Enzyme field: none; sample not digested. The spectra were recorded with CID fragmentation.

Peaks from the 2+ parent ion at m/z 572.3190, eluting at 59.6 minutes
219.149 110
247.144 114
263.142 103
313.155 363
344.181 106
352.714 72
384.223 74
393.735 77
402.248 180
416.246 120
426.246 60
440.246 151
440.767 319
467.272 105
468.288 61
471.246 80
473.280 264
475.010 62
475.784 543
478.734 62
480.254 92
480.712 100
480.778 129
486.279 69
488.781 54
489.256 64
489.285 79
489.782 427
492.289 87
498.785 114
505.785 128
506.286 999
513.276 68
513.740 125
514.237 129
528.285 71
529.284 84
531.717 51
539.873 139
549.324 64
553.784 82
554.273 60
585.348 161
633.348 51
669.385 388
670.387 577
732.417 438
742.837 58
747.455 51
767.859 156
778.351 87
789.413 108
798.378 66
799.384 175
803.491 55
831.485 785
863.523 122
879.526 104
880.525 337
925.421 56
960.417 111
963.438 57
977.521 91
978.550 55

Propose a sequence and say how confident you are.
SRNKVFVFF (prob. 0.98)

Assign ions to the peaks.
- b7+, 831.485
- b6+, 732.417
- b8++, 489.782
- y2+, 313.155
- b5+, 585.348
- b8-H2O++, 480.778
- b7++, 416.246
- NKVF internal, 489.285
- y6++, 393.735
- b4+, 486.279
- a7+, 803.491
- b8+, 978.550